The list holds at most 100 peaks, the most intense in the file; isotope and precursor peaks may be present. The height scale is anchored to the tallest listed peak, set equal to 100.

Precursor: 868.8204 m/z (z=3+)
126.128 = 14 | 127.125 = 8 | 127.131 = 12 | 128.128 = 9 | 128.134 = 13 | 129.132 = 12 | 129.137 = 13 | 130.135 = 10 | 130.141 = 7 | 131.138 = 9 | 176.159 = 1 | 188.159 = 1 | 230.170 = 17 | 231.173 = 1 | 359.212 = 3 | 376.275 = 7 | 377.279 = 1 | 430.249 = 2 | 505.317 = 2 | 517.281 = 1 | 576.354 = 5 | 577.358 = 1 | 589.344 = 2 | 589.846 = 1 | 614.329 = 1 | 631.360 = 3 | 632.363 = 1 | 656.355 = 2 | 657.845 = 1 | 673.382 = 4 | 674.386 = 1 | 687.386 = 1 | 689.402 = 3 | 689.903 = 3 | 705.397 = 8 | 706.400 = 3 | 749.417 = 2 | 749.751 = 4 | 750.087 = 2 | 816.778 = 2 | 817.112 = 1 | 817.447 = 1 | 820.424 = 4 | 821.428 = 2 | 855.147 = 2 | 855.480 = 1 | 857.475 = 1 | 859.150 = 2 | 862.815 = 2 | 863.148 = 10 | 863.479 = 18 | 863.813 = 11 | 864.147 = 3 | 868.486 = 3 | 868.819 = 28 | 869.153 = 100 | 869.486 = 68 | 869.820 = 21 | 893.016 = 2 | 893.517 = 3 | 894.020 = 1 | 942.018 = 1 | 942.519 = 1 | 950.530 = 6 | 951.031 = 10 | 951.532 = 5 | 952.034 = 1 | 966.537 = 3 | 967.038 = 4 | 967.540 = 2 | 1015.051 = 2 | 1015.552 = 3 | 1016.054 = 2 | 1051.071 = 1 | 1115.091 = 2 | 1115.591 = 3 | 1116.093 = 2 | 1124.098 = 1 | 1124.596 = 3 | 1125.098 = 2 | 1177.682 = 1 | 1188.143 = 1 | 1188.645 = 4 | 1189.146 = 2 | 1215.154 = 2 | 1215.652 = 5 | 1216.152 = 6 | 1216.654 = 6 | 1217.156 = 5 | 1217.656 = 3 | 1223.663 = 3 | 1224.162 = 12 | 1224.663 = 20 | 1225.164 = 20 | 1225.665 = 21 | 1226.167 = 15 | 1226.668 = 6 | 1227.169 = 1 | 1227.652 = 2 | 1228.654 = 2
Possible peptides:
* (tmt)-EASRPASVAESIK(tmt)DEAEK(tmt) (prob. 0.99)
Calculated mass: 2603.4375 Da
Share of listed intensity explained: 47%
Cleavages seen: 12 of 17
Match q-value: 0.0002
From protein: Microtubule-associated protein futsch (futsch, Q9W596)
Organism: Drosophila melanogaster
Residues whose order the peaks leave open: P5-E10
Labelled peaks: 126.128 is tag reporter | 127.125 is tag reporter | 127.131 is tag reporter | 128.128 is tag reporter | 128.134 is tag reporter | 129.132 is tag reporter | 129.137 is tag reporter | 130.135 is tag reporter | 130.141 is tag reporter | 131.138 is tag reporter | 230.170 is tag ion | 231.173 is tag ion isotope | 359.212 is b1 | 376.275 is y1 | 377.279 is y1 isotope | 430.249 is b2 | 505.317 is y2 | 517.281 is b3 | 576.354 is y3 | 577.358 is y3 isotope | 589.344 is y6++ | 589.846 is y6++ isotope | 614.329 is b10++ | 656.355 is b4-NH3 | 657.845 is b11++ | 673.382 is b4 | 674.386 is b4 isotope | 687.386 is y4-H2O | 689.402 is y8++ | 689.903 is y8++ isotope | 705.397 is y4 | 706.400 is y4 isotope | 749.417 is y17+++ | 820.424 is y5 | 821.428 is y5 isotope | 862.815 is prec-H2O+++ | 863.148 is prec-NH3+++ | 863.479 is prec-NH3+++ isotope | 863.813 is prec-NH3+++ 2nd isotope | 864.147 is prec-NH3+++ 3rd isotope | 868.819 is prec+++ | 893.016 is b13++ | 893.517 is b13++ isotope | 894.020 is b13++ 2nd isotope | 942.018 is b14-NH3++ | 942.519 is b14-NH3++ isotope | 950.530 is b14++ | 951.031 is b14++ isotope | 951.532 is b14++ 2nd isotope | 952.034 is b14++ 3rd isotope | 966.537 is y14++ | 967.038 is y14++ isotope | 967.540 is y14++ 2nd isotope | 1015.051 is b15++ | 1015.552 is b15++ isotope | 1016.054 is b15++ 2nd isotope | 1115.091 is b17++ | 1115.591 is b17++ isotope | 1116.093 is b17++ 2nd isotope | 1177.682 is y6 | 1227.652 is b10 | 1228.654 is b10 isotope

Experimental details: The sample was sourced from Drosophila melanogaster. Experimental condition: run type: fraction series; strain: w1118; material: thorax (skeletal muscle), male; mixed conditions: age 1 week and 8 weeks; fraction: 5. enzyme=trypsin. Fragmentation by HCD; spectra measured on Orbitrap Fusion.